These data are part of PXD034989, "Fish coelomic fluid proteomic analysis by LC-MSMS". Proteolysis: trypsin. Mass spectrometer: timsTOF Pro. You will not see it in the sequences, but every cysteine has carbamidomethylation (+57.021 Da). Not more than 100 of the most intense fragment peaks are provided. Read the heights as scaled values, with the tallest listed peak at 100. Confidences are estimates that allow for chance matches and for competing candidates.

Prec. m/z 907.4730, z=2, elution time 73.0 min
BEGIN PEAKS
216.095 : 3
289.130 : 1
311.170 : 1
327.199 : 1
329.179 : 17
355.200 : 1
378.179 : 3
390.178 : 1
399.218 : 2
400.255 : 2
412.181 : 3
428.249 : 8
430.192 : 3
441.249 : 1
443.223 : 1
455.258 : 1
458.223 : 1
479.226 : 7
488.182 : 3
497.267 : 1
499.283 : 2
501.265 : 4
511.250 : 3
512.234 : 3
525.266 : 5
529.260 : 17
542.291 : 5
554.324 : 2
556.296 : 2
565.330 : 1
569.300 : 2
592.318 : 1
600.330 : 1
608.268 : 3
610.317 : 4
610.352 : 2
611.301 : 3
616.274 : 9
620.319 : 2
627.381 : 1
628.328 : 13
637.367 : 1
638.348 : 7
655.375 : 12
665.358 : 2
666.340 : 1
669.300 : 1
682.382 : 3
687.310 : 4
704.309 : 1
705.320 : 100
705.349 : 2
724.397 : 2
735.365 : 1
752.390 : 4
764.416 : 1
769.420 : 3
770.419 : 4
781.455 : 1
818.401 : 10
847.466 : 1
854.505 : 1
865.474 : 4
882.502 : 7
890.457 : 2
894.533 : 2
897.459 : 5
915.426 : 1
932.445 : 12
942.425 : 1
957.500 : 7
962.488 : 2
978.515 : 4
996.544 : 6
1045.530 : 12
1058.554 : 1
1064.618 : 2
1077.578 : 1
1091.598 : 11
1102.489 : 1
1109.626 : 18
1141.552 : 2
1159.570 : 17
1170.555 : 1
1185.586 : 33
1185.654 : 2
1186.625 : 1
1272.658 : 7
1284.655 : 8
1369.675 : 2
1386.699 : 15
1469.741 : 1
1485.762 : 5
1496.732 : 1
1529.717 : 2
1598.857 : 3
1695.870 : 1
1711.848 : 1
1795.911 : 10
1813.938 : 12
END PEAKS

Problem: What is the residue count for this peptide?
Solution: The peptide has 16 residues.

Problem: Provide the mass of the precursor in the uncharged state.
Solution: 1812.931 Da, found by subtracting 1.00728 from the m/z and multiplying the difference by 2.

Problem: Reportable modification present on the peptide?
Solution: None to report.

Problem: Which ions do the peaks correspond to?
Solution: 705.32: y6, 1109.63: b10, 1159.57: y10, 329.18: b3, 1386.70: y12, 655.38: b6, 1813.94: prec, 932.45: y8, 1045.53: y9, 818.40: y7, 616.27: int. PETCK, 428.25: b4, 1272.66: y11, 479.23: y4, 638.35: b6-17, 882.50: b8, 996.54: b9, 525.27: b5-17, 1485.76: y13, 542.29: b5, 865.47: b8-17, 687.31: y6-18, 752.39: b7-17, 216.10: b2, 608.27: y5, 378.18: y3, 769.42: b7, 1598.86: y14, 488.18: int. PETC, 1369.68: y12-17, 400.26: a4, 1141.55: y10-18, 915.43: y8-17, 627.38: a6, 637.37: b6-18, 455.26: int. NLNL, 289.13: int. CK, 854.51: a8, 390.18: int. TCK, 327.20: int. NLV, 311.17: b3-18, 1695.87: y15-17

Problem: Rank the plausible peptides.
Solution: TNLVNLNLNIPETCKA
Certainty: near certain, 99%
Probably mixed in: AETQVVPMPLSDIDAAR/2 at m/z 906.96, with 430.19: b4, 529.26: b5, 628.33: b6, 957.50: y9, 1185.59: y11, 1284.66: y12, 1496.73: b14